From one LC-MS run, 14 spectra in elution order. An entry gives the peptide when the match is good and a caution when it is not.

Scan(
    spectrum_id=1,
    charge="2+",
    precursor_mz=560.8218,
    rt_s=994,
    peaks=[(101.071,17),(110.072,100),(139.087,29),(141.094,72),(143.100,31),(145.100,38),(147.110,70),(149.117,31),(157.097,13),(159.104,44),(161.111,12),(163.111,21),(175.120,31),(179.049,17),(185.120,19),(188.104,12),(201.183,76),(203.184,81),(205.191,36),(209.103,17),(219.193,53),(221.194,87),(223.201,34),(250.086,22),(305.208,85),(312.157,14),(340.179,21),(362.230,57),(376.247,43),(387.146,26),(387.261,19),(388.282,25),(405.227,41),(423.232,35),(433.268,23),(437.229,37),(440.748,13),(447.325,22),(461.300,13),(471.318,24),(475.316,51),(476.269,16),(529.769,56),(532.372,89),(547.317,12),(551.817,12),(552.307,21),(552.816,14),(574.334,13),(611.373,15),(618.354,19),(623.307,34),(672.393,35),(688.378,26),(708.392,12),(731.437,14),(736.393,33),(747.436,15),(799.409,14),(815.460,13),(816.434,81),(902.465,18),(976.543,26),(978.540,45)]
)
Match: [iTRAQ8plex]-QNAIQSR
Estimated confidence: 0.90
Error: -1.1 ppm
Source protein: Laminin subunit alpha (C7M84_002668, A0A423TQC0)
Stretches of unproven order: Q5-S6
Peaks accounted for: y1+ = 175.12, y5+ = 574.33, y6+ = 688.38, b1+ = 433.27, b2+ = 547.32, b3+ = 618.35, b4+ = 731.44, parent-H2O++ = 551.82, parent-NH3++ = 552.31, imm(Q) = 101.07

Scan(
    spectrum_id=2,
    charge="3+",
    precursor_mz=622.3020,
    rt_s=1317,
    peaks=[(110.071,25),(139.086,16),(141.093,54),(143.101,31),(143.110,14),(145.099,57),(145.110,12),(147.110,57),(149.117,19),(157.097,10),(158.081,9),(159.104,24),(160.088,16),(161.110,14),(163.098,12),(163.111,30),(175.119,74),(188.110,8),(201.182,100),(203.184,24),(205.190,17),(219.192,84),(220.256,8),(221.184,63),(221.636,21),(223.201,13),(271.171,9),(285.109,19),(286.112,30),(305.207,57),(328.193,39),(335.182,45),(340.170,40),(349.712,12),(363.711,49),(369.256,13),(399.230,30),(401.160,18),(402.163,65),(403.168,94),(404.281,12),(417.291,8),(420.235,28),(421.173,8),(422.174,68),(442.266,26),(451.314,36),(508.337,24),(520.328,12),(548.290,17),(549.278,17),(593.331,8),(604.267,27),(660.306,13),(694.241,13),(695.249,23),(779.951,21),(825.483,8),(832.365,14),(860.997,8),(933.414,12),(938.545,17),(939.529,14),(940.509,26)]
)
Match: [iTRAQ8plex]-HVGGAAATGDGDVM[Oxidation]MR
Estimated confidence: 0.60
Other possibilities: [iTRAQ8plex]-HVGGAAATGDGDVMM[Oxidation]R (0.30)
Too few site-determining ions to place the modification firmly.
Peaks accounted for (first sequence): y1+ = 175.12, b1+ = 442.27, b1++ = 221.64, b2++ = 271.17, b4++ = 328.19, b5++ = 363.71, b6++ = 399.23, y6-CH4SO+ = 660.31, imm(H) = 110.07

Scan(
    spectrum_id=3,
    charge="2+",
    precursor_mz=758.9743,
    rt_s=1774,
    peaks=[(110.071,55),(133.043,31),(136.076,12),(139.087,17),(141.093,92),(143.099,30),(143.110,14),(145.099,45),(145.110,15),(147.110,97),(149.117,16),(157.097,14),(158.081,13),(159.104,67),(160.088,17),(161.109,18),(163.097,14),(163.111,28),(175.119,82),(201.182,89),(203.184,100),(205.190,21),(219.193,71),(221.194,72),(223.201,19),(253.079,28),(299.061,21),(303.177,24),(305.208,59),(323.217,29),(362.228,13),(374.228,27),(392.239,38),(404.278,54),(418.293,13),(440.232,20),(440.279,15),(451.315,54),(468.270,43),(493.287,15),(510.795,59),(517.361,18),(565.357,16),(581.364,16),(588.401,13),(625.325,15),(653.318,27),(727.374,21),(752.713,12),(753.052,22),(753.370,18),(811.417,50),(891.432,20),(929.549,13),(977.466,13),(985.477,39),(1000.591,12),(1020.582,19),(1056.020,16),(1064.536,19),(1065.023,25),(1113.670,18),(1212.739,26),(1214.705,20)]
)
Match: [iTRAQ8plex]-VLAGGHLNK[iTRAQ8plex]
Estimated confidence: 0.90
Error: -0.4 ppm
Source protein: Trans-1,2-dihydrobenzene-1,2-diol dehydrogenase (C7M84_016310, A0A423SNA9)
Stretches of unproven order: G4-L7
Peaks accounted for: y1+ = 451.32, y2+ = 565.36, y6+ = 929.55, y7+ = 1000.59, y8+ = 1113.67, b1+ = 404.28, b2+ = 517.36, b3+ = 588.40, imm(H) = 110.07, intact tag = 305.21

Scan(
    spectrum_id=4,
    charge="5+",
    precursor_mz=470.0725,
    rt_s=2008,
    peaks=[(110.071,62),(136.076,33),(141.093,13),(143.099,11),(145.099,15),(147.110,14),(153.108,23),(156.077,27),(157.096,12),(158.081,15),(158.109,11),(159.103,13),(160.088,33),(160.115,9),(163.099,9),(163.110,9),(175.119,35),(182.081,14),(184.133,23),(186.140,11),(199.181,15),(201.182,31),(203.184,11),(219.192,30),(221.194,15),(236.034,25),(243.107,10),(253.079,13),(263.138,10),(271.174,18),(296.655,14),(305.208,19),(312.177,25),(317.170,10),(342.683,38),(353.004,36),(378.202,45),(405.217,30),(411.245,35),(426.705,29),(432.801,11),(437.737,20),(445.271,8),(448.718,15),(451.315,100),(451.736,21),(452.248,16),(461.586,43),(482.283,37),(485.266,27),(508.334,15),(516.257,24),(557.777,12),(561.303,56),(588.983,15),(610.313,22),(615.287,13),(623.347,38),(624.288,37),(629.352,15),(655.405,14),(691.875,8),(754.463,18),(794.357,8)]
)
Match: [iTRAQ8plex]-DK[iTRAQ8plex]TYEHALDTIK[iTRAQ8plex]
Estimated confidence: 0.90
Error: -4.2 ppm
Source protein: PCI domain-containing protein (C7M84_003718, A0A3R7MIP7)
Stretches of unproven order: D1-E5, L8-D9, T10-I11
Peaks accounted for: y1+ = 451.32, b5++ = 623.35, b6++ = 691.88, b6+++ = 461.59, b7+++ = 485.27, b9+++ = 561.30, imm(H) = 110.07, imm(Y) = 136.08

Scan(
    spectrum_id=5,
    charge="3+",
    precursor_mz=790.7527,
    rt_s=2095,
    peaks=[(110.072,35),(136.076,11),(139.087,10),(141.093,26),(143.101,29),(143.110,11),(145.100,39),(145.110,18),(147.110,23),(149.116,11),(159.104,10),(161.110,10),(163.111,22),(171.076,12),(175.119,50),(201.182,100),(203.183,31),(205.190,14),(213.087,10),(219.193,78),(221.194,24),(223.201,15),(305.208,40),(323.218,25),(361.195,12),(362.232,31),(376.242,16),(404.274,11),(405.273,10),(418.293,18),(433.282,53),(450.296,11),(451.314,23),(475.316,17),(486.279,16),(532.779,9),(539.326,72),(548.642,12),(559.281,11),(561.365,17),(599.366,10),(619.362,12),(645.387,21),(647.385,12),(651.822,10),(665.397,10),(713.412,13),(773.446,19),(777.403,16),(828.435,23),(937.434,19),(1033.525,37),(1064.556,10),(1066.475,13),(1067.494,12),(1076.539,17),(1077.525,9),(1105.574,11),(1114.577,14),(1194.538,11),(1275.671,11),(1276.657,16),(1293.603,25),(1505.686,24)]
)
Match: [iTRAQ8plex]-GAK[iTRAQ8plex]PDVQEC[Carbamidomethyl]GPYVWR
Estimated confidence: 0.99
Error: -2.1 ppm
Stretches of unproven order: A2-K3, P4-D5, G10-V13
Peaks accounted for: y1+ = 175.12, y2+ = 361.20, y6+ = 777.40, y7+ = 937.43, y8+ = 1066.48, y9+ = 1194.54, y10+ = 1293.60, y12+ = 1505.69, b1+ = 362.23, b3++ = 433.28, b5++ = 539.33, a2+ = 405.27, int K[iTRAQ8plex]PD = 645.39, imm(Y) = 136.08

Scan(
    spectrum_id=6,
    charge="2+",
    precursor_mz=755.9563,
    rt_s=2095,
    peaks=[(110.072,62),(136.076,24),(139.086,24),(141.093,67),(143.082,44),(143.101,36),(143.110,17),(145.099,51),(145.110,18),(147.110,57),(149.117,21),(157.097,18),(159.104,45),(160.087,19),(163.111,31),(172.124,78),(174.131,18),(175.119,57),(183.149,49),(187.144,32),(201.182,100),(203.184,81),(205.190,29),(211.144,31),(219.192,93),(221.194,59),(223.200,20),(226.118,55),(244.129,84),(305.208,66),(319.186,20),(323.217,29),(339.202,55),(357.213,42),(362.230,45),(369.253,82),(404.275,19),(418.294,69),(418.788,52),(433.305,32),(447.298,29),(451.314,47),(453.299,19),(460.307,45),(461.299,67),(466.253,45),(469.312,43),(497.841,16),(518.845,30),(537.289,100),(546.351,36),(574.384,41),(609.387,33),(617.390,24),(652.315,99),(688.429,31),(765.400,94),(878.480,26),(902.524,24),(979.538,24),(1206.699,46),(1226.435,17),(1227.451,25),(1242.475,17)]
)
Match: [iTRAQ8plex]-LQAAVDSAK[iTRAQ8plex]
Estimated confidence: 0.90
Error: +0.3 ppm
Stretches of unproven order: V5-D6, S7-A8
Peaks accounted for: y1+ = 451.31, y3+ = 609.39, b1+ = 418.29, b2+ = 546.35, b3+ = 617.39, b4+ = 688.43, b6+ = 902.52, y1-H2O+ = 433.31

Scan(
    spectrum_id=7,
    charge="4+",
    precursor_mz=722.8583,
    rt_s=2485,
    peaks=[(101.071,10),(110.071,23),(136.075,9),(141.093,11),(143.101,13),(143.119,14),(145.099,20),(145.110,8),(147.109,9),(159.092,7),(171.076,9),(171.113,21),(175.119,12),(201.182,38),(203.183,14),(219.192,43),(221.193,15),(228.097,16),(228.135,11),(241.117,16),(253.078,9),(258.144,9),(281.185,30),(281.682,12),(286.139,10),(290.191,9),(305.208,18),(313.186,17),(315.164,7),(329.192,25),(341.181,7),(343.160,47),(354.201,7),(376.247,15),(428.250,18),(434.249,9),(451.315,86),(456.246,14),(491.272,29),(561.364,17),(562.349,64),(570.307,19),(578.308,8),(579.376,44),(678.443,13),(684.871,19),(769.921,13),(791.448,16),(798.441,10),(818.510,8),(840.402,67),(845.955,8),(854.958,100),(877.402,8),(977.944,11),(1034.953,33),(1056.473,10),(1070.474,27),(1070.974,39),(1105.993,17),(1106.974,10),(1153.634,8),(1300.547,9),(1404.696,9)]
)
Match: [iTRAQ8plex]-ADSFDPEADLSHYSDGGAAVQK[iTRAQ8plex]
Estimated confidence: 0.85
Error: -1.5 ppm
Stretches of unproven order: F4-D5, P6-G17
Peaks accounted for: y1+ = 451.32, y2+ = 579.38, y2++ = 290.19, y3+ = 678.44, b1+ = 376.25, b2+ = 491.27, b3+ = 578.31, b5+ = 840.40, b17++ = 1034.95, b18++ = 1070.47, b19++ = 1105.99, y2-H2O+ = 561.36, y2-NH3+ = 562.35, y2-NH3++ = 281.68, imm(Q) = 101.07, imm(H) = 110.07, imm(Y) = 136.08, b18++ iso1 = 1070.97

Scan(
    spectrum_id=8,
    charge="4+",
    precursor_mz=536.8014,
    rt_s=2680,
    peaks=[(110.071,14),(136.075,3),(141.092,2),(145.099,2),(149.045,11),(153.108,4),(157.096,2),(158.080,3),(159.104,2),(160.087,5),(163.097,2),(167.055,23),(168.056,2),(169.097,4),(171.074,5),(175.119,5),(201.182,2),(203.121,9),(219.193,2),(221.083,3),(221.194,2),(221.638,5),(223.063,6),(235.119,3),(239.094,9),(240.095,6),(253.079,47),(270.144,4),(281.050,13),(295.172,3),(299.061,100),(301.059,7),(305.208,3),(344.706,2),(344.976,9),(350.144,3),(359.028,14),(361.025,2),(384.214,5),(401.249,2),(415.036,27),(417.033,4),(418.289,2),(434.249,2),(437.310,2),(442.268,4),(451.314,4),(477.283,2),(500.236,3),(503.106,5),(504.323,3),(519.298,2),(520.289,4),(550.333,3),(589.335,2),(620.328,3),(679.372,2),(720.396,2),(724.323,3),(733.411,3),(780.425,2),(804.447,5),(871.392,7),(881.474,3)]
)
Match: [iTRAQ8plex]-HFVLPHDITTEYLVR
Estimated confidence: 0.90
Error: +1.5 ppm
Source protein: Carboxylic ester hydrolase (C7M84_010427, A0A3R7M2P7)
Stretches of unproven order: P5-D7, Y12-V14
Peaks accounted for: y1+ = 175.12, y4+ = 550.33, y5+ = 679.37, y6+ = 780.43, y7+ = 881.47, b1+ = 442.27, b1++ = 221.64, b2+ = 589.34, b2++ = 295.17, b3++ = 344.71, b4++ = 401.25, b7+++ = 384.21, b10++ = 733.41, imm(H) = 110.07, imm(Y) = 136.08

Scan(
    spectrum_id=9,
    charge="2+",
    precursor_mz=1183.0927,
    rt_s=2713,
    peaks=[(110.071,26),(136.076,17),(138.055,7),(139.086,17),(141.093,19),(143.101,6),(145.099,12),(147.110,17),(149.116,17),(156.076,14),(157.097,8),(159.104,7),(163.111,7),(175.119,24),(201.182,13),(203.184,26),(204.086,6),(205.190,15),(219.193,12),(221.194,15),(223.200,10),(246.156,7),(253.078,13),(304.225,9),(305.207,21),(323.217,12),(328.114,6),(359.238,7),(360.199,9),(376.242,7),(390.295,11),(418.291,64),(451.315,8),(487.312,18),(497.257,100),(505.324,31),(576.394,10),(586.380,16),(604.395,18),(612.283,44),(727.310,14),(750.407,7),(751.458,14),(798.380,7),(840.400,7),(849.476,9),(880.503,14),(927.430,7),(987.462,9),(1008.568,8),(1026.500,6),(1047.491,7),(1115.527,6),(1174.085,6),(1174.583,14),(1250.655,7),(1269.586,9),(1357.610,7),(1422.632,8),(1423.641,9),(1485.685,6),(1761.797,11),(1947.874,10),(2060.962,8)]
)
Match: [iTRAQ8plex]-LSVFEQNQQFIDDHNAR
Estimated confidence: 0.99
Error: -2.4 ppm
Stretches of unproven order: N7-Q8
Peaks accounted for: y1+ = 175.12, y2+ = 246.16, y3+ = 360.20, y4+ = 497.26, y5+ = 612.28, y6+ = 727.31, y7+ = 840.40, y8+ = 987.46, y9+ = 1115.53, y11+ = 1357.61, y12+ = 1485.69, y14+ = 1761.80, y16+ = 1947.87, b1+ = 418.29, b2+ = 505.32, b3+ = 604.40, b4+ = 751.46, b5+ = 880.50, b6+ = 1008.57, b8+ = 1250.66, b2-H2O+ = 487.31, b3-H2O+ = 586.38, a1+ = 390.30, a3+ = 576.39, parent-H2O++ = 1174.09, parent-NH3++ = 1174.58, imm(H) = 110.07

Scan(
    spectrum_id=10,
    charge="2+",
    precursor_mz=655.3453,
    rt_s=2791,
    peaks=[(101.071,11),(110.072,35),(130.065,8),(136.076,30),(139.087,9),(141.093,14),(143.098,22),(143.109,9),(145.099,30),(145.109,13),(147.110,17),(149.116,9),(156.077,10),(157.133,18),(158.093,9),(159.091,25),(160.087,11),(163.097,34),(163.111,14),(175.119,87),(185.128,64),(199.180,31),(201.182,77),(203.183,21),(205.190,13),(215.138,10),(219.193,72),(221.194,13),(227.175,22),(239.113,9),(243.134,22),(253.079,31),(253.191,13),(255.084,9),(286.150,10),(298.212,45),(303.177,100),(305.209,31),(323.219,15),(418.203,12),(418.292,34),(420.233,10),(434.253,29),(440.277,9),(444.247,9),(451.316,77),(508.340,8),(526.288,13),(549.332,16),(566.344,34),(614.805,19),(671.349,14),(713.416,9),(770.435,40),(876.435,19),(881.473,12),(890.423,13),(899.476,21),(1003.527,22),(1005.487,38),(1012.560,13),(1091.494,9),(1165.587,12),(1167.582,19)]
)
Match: [iTRAQ8plex]-EWTLWDR
Estimated confidence: 0.70
Peaks accounted for: y1+ = 175.12, y6+ = 876.44, b1+ = 434.25, y1-NH3+ = 158.09, y4-H2O++ = 286.15, imm(W) = 159.09

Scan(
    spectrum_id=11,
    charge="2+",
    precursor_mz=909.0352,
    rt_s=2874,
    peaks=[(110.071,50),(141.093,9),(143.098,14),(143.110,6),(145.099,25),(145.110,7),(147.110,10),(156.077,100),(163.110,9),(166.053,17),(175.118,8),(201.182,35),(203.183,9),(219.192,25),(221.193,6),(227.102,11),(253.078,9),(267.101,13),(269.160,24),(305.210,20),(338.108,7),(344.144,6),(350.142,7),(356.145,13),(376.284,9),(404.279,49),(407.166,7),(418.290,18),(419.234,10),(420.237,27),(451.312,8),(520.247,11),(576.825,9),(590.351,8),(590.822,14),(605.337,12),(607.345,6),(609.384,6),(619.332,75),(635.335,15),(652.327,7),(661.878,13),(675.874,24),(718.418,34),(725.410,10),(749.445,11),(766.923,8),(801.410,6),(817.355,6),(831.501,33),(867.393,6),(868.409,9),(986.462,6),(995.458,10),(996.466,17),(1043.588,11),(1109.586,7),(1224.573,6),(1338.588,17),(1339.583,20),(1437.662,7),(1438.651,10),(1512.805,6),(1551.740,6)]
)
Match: [iTRAQ8plex]-DQSLTFLVTGK[iTRAQ8plex]
Estimated confidence: 0.90
Error: +0.2 ppm
Stretches of unproven order: Q2-S3, L4-V8, T9-G10
Peaks accounted for: y1+ = 451.31, y3+ = 609.38, b1+ = 420.24, b3+ = 635.34, a3+ = 607.35, intact tag = 305.21

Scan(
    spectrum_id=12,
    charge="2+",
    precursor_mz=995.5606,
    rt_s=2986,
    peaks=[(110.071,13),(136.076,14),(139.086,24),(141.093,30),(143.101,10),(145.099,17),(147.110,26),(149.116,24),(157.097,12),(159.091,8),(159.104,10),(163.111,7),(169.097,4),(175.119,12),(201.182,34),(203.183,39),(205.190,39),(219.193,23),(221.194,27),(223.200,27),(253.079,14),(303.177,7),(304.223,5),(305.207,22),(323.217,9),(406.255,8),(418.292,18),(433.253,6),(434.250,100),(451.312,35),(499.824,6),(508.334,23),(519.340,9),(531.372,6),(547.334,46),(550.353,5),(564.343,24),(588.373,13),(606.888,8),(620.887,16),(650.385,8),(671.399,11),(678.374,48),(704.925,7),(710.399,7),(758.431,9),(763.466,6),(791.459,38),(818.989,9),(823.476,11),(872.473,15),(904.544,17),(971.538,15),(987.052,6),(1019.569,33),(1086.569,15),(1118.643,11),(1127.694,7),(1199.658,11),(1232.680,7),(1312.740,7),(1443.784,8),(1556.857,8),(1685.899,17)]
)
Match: [iTRAQ8plex]-EIMLLDVNSYGK[iTRAQ8plex]
Estimated confidence: 0.99
Error: +0.0 ppm
Source protein: Gamma-interferon-inducible lysosomal thiol reductase (C7M84_018780, A0A423SGN1)
Stretches of unproven order: none
Peaks accounted for: y1+ = 451.31, y2+ = 508.33, y3+ = 671.40, y4+ = 758.43, y5+ = 872.47, y6+ = 971.54, y7+ = 1086.57, y8+ = 1199.66, y9+ = 1312.74, y10+ = 1443.78, y11+ = 1556.86, b1+ = 434.25, b2+ = 547.33, b3+ = 678.37, b4+ = 791.46, b5+ = 904.54, b6+ = 1019.57, b7+ = 1118.64, b8+ = 1232.68, a1+ = 406.26, a2+ = 519.34, a3+ = 650.39, a4+ = 763.47, parent-NH3++ = 987.05, imm(Y) = 136.08

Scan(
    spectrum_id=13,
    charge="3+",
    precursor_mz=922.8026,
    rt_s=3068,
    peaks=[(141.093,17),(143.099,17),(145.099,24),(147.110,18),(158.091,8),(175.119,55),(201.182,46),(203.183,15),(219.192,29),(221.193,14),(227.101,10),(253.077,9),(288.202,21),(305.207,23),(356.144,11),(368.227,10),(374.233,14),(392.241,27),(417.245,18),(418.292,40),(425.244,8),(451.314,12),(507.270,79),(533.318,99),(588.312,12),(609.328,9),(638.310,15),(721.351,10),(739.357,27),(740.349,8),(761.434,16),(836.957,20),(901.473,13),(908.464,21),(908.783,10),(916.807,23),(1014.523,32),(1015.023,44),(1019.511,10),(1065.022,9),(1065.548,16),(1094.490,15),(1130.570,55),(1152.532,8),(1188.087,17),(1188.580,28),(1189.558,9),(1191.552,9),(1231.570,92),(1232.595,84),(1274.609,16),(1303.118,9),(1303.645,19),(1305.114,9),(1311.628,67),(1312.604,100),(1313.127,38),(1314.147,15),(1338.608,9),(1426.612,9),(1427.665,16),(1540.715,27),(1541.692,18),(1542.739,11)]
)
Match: [iTRAQ8plex]-SDMTPEELAALEREEFATGPLR
Estimated confidence: 0.99
Error: +0.4 ppm
Source protein: Probable small nuclear ribonucleoprotein Sm D2 (C7M84_005998, A0A423TG80)
Stretches of unproven order: P5-E6, L8-E12, F16-G19
Peaks accounted for: y1+ = 175.12, y2+ = 288.20, y7+ = 761.43, y9+ = 1019.51, y10++ = 588.31, y15++ = 836.96, y16++ = 901.47, y18++ = 1014.52, y20++ = 1130.57, y21++ = 1188.09, b1+ = 392.24, b2+ = 507.27, b3+ = 638.31, b4+ = 739.36, b7+ = 1094.49, b19++ = 1191.55, y1-NH3+ = 158.09, y3-NH3+ = 368.23, y4-NH3+ = 425.24, b4-H2O+ = 721.35, b8-H2O+ = 1189.56, b20-NH3++ = 1231.57, parent-H2O+++ = 916.81, int PEE = 356.14, y18++ iso1 = 1015.02, y21++ iso1 = 1188.58

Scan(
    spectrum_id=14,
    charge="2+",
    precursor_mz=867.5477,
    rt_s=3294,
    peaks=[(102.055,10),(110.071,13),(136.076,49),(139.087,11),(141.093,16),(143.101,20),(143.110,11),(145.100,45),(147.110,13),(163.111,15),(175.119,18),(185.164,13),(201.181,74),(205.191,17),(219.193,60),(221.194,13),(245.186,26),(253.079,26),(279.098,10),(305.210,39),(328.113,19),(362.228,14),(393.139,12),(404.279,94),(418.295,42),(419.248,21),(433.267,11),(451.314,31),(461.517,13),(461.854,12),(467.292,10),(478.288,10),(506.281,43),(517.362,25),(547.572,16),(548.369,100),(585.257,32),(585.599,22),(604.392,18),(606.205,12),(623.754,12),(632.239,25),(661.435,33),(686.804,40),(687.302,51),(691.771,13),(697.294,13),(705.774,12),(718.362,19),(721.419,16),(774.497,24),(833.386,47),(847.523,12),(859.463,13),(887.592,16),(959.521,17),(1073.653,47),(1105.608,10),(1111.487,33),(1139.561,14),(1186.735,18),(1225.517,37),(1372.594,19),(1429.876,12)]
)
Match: [iTRAQ8plex]-VLSGLIADIPK[iTRAQ8plex]
Estimated confidence: 0.99
Error: -6.0 ppm
Source protein: Putative monocarboxylate transporter 3 isoform X2 (C7M84_007332, A0A423TCF5)
Stretches of unproven order: G4-L5, A7-D8
Peaks accounted for: y1+ = 451.31, y2+ = 548.37, y5+ = 847.52, b1+ = 404.28, b2+ = 517.36, b3+ = 604.39, b5+ = 774.50, b6+ = 887.59, b8+ = 1073.65, b9+ = 1186.74, intact tag = 305.21

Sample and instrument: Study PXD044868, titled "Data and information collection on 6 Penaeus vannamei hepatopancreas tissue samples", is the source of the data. Organism: Penaeus vannamei. Sample details: material: hepatopancreas; treatment: white spot syndrome virus infection; time: 12 h post infection. The digest was prepared with trypsin. Instrument used: Q Exactive HF.